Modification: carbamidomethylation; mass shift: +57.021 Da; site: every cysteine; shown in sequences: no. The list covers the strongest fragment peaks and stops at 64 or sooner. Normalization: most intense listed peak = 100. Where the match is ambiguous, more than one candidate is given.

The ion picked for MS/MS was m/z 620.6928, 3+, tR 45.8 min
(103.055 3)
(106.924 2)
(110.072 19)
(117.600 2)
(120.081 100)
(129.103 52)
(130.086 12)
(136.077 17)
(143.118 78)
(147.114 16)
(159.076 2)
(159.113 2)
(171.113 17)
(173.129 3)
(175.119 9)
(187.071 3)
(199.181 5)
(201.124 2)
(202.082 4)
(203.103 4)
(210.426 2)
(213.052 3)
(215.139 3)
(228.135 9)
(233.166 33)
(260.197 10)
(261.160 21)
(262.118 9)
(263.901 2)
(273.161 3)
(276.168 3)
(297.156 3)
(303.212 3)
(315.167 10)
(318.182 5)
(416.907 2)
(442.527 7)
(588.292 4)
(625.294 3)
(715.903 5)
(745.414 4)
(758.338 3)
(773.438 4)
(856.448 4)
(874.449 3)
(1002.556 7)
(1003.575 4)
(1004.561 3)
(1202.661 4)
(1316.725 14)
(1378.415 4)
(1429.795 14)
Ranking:
1. AVFLINSLKEENNKLK - very high, 99%
PTMs: none
Formula: C84H142N22O25
Theoretical neutral mass: 1859.0516 Da
Precursor mass error: +2.6 ppm
Backbone bonds with an ion: 10 of 15
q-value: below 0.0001
Protein: Cell division protein ZapB (FUT82_02840, A0A0B7GXT1)
Protein positions: 17-32
Observed mass: 1859.057 Da
Interpreted peaks:
(103.055 3) = ?
(106.924 2) = ?
(110.072 19) = ?
(117.600 2) = ?
(120.081 100) = immonium F
(129.103 52) = y1-H2O
(130.086 12) = y1-NH3
(136.077 17) = ?
(143.118 78) = a2
(147.114 16) = y1
(159.076 2) = ?
(159.113 2) = ?
(171.113 17) = b2
(173.129 3) = SL-CO internal
(175.119 9) = ?
(187.071 3) = ?
(199.181 5) = ?
(201.124 2) = SL internal
(202.082 4) = NS internal
(203.103 4) = ?
(210.426 2) = ?
(213.052 3) = ?
(215.139 3) = ?
(228.135 9) = IN internal
(233.166 33) = FL-CO internal
(260.197 10) = y2
(261.160 21) = FL internal
(262.118 9) = ?
(263.901 2) = ?
(273.161 3) = ?
(276.168 3) = ?
(297.156 3) = INS-H2O internal
(303.212 3) = ?
(315.167 10) = INS internal
(318.182 5) = b3
(416.907 2) = ?
(442.527 7) = ?
(588.292 4) = ?
(625.294 3) = ?
(715.903 5) = ?
(745.414 4) = b7
(758.338 3) = ?
(773.438 4) = ?
(856.448 4) = y7-H2O
(874.449 3) = y7
(1002.556 7) = y8
(1003.575 4) = ?
(1004.561 3) = ?
(1202.661 4) = y10
(1316.725 14) = y11
(1378.415 4) = ?
(1429.795 14) = y12

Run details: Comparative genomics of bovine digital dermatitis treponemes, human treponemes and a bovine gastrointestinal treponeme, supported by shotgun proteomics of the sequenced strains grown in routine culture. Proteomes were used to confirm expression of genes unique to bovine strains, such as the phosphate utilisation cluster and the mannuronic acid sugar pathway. The digesting enzyme was trypsin. For these measurements the instrument was Q Exactive.